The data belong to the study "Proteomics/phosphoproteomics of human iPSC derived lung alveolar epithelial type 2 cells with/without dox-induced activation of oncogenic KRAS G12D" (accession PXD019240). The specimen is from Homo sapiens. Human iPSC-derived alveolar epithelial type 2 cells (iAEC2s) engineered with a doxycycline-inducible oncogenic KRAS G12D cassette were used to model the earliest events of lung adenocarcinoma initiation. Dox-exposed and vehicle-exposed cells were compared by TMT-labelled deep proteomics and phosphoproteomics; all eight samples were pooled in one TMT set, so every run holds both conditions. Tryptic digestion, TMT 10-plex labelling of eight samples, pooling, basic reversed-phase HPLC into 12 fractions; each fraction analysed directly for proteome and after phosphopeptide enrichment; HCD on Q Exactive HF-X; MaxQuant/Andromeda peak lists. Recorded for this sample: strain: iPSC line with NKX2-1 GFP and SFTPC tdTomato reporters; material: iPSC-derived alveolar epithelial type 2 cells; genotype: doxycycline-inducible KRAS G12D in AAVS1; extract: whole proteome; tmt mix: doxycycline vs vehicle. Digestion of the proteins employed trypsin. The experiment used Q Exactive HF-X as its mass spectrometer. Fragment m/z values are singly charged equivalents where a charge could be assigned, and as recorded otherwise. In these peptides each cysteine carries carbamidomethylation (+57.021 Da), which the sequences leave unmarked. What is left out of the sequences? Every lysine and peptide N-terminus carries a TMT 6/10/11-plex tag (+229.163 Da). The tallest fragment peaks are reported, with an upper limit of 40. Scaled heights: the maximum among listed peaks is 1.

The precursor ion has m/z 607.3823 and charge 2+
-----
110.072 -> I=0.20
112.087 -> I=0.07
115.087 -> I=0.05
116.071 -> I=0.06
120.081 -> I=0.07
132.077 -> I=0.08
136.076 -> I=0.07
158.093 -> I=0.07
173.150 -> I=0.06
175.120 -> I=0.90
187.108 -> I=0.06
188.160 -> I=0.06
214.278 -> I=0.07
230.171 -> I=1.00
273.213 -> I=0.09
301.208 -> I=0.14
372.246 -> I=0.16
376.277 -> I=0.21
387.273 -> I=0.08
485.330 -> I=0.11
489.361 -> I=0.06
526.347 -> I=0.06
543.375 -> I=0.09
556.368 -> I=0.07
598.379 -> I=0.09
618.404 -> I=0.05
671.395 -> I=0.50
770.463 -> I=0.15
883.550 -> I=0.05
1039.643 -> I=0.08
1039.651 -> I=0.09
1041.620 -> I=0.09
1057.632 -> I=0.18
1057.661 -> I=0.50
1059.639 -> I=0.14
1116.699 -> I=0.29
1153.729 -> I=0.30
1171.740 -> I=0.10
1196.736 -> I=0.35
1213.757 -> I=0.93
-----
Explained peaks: 175.120 y1 +R, 543.375 y4 +VLR, 301.208 b1 +A, 372.246 b2 +A, 485.330 b3 +L, 556.368 b4 +A, 671.395 b5 +D, 770.463 b6 +V, 883.550 b7 +L, 1039.643 b8 +R, 158.093 y1-NH3, 526.347 y4-NH3, 273.213 a1, 598.379 precursor-H2O++, 1213.757 precursor, 112.087 Imm-R-NH3, 230.171 cleaved tag
Best hit: AALADVLRR
Estimated confidence: 99%
PTMs: only the fixed ones; Theoretical neutral mass: 1212.7505 Da; Cleavages seen: 8 of 8; Source protein: Echinoderm microtubule-associated protein-like 4 (EML4, Q9HC35); Residues: 43-51; Order taken from the database: none